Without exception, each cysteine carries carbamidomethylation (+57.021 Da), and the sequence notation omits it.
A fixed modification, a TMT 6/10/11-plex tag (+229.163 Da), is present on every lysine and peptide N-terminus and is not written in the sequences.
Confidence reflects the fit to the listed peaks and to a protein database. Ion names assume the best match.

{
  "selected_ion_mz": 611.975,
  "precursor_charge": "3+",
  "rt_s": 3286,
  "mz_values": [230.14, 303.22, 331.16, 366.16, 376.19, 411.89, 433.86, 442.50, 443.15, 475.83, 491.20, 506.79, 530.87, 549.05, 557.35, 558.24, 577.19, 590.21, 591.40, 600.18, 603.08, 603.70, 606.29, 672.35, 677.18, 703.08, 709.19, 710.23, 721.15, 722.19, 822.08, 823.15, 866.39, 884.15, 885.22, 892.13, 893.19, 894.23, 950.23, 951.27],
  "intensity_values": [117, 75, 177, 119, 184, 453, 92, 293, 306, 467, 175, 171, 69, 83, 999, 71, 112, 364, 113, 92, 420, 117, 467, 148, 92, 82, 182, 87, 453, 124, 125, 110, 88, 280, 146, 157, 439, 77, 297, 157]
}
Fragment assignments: 376.19 -> y1; 491.20 -> y2; 606.29 -> y3; 721.15 -> y4; 884.15 -> y5; 443.15 -> y5++; 506.79 -> y6++; 549.05 -> b3; 709.19 -> b4; 822.08 -> b5; 411.89 -> b5++; 950.23 -> b6; 475.83 -> b6++; 557.35 -> b7++; 672.35 -> b9++; 703.08 -> y4-H2O; 710.23 -> b4 13C; 722.19 -> y4 13C; 885.22 -> y5 13C; 951.27 -> b6 13C
Candidate sequences:
#1 GVYCLQYDDDK: 0.99
Molecular formula: C75[13C]8H126N16[15N]2O26S; Calculated mass: 1832.9020 Da; Backbone bonds with an ion: 8 of 10; Protein: F-box/WD repeat-containing protein 11 (Fbxw11, Q5SRY7); Residues: 242-252; Taxon: Mus musculus; Stretches of unproven order: G1-Y3

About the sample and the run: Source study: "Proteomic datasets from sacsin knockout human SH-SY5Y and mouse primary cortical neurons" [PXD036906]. Sample organism: Mus musculus. Peptides were generated by digestion with trypsin. Fragmentation by CID. Fragment tolerance: 0.5 m/z.